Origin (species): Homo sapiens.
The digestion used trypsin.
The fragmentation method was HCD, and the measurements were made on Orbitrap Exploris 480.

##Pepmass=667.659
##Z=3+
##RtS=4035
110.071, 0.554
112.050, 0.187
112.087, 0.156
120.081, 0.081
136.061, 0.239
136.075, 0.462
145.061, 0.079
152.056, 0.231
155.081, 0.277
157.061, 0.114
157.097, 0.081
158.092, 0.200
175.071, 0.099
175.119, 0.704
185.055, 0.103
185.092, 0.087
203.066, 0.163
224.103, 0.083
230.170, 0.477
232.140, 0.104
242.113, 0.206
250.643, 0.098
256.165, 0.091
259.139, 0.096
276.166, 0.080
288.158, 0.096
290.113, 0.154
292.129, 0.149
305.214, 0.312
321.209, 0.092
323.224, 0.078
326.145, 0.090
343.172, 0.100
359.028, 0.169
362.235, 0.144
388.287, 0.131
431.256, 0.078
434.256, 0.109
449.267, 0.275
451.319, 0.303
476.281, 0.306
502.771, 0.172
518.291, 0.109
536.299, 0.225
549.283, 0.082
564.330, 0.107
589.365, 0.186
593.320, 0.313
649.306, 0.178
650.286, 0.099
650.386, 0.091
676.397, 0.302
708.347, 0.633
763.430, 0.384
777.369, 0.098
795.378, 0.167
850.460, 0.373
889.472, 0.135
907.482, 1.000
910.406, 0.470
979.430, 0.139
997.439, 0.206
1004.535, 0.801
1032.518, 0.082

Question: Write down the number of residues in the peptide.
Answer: A total of 18 residues.

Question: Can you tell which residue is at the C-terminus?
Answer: That is arginine (R).

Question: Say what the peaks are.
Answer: y1 at 175.119; y2 at 276.166; y4 at 476.281; y5 at 589.365; y6 at 676.397; y7 at 763.430; y8 at 850.460; y9 at 907.482; y10 at 1004.535; y10^2+ at 502.771; b1 at 362.235; b2 at 449.267; b3 at 536.299; b4 at 593.320; b5 at 708.347; b6 at 795.378; b7 at 910.406; b8 at 997.439; y1-NH3 at 158.092; y2-NH3 at 259.139; y9-H2O at 889.472; b2-H2O at 431.256; b3-H2O at 518.291; b6-H2O at 777.369; b8-H2O at 979.430; int(SG) at 145.061; int(PG) at 155.081; int(SS-H2O) at 157.061; int(SP-CO) at 157.097; int(SS) at 175.071; int(DS-H2O) at 185.055; int(SP) at 185.092; int(DS) at 203.066; int(SPG-H2O) at 224.103; int(SPG) at 242.113; immonium R-NH3 at 112.087; intact tag at 305.214

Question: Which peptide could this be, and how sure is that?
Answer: (+304.21)-GSSGDSDSPGSSSLSLTR - near certain

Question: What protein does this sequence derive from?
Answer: SH3 and PX domain-containing protein 2A (SH3PXD2A, Q5TCZ1), residues 637 to 654.

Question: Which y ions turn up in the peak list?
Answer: y1, y2, y4, y5, y6, y7, y8, y9 and y10.

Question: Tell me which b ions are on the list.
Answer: b1, b2, b3, b4, b5, b6, b7 and b8.

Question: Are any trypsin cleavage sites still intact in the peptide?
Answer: None.